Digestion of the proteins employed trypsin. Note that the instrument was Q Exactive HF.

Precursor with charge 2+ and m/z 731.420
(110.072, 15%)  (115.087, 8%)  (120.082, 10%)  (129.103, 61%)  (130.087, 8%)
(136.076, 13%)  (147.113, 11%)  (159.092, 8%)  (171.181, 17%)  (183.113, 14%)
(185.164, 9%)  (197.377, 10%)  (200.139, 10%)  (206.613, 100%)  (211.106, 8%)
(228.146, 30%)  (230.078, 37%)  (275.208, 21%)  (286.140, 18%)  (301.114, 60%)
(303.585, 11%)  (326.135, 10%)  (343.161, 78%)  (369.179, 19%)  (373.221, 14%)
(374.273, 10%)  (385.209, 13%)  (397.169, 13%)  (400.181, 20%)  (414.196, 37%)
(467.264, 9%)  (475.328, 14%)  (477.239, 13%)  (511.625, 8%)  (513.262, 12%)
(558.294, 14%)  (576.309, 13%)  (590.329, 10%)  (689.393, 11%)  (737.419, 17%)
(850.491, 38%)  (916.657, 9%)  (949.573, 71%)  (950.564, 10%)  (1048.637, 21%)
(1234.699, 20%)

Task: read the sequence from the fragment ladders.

Neutral precursor mass: 1460.825 Da, from m/z 731.420 at charge 2+.

y ions in order from the C-terminus, measured from water plus a proton (19.018):
y1 147.113: +128.095 = K
y2 275.208: +128.095 = K
y3 374.273: +99.065 = V
y4 475.328: +101.055 = T
y6 737.419: +262.091 = a gap, perhaps D + F, or M + M
y7 850.491: +113.072 = L/I
y8 949.573: +99.082 = V
y9 1048.637: +99.064 = V
y 1234.699: +186.062 = a gap, perhaps W, or A + D, or E + G
From: last y ion; to: whole peptide (MH+); difference: 227.13 = a gap, perhaps A + R, or L/I + N, or Q + V

Series: b; read from: N-terminus; start: a proton (1.007):
b 343.161: +342.154 = residues left unassigned
b 414.196: +71.035 = A
b 513.262: +99.066 = V

The complement of y 1234.699 lies 115.02 from b 343.161: D

What the steps support is [227.13 Da]DAVVL[262.091 Da]TVKK; they leave the rest open. Leu and Ile weigh the same, so both are written L.

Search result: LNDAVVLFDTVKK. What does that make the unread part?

227.13 Da is LN, whose residues add up to 227.127.
262.091 Da is FD, whose residues add up to 262.095.
Peptide mass: 1460.824 Da (calculated).

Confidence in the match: very high, 99%
Assigned peaks: 147.11: y1 +K, 275.21: y2 +K, 374.27: y3 +V, 475.33: y4 +T, 737.42: y6 +FD, 850.49: y7 +L, 949.57: y8 +V, 1048.64: y9 +V, 1234.70: y11 +DA, 343.16: b3 +LND, 414.20: b4 +A, 513.26: b5 +V, 129.10: y1-H2O, 130.09: y1-NH3, 211.11: b2-NH3, 326.14: b3-NH3, 397.17: b4-NH3, 200.14: a2, 230.08: int ND, 286.14: int DAV, 301.11: int NDA, 385.21: int DAVV, 400.18: int NDAV, 120.08: imm(F)